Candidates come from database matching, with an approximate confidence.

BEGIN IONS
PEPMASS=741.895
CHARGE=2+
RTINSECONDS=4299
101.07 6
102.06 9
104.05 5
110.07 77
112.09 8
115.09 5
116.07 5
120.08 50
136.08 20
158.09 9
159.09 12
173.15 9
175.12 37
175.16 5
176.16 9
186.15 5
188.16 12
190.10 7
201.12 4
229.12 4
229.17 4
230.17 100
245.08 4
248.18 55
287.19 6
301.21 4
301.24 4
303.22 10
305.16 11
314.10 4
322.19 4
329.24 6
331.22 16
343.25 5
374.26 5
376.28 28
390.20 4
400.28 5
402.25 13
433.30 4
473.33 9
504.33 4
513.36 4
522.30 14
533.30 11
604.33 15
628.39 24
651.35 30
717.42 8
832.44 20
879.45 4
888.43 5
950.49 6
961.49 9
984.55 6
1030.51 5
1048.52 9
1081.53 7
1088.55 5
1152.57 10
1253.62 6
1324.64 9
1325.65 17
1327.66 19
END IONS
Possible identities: {"[TMT6plex]-TAMALDESLFR": "near certain, 99%"}
PTMs: a TMT 6/10/11-plex tag on the N-terminus
Chemical formula: C62[13C]4H108N15[15N]O20S
Theoretical neutral mass: 1481.7751 Da
Backbone bonds with an ion: 10 of 10
Observed mass: 1481.775 Da
Residues the ladder does not order: none
Matched peaks: 102.06 (immonium E) | 104.05 (immonium M) | 112.09 (immonium R-NH3) | 120.08 (immonium F) | 158.09 (y1-NH3) | 175.12 (y1) | 230.17 (whole tag) | 303.22 (a1) | 305.16 (y2-NH3) | 322.19 (y2) | 331.22 (b1) | 374.26 (a2) | 402.25 (b2) | 522.30 (y4) | 533.30 (b3) | 604.33 (b4) | 651.35 (y5) | 717.42 (b5) | 832.44 (b6) | 879.45 (y7) | 950.49 (y8) | 961.49 (b7) | 1030.51 (b8-H2O) | 1048.52 (b8) | 1081.53 (y9) | 1152.57 (y10)

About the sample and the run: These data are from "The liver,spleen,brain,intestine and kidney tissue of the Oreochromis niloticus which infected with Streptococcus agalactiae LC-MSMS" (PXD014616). The biological source of the sample is Oreochromis niloticus niloticus. The sample: fraction: 10. Cleavage enzyme: trypsin. Acquisition details: instrument Q Exactive, fragmentation HCD.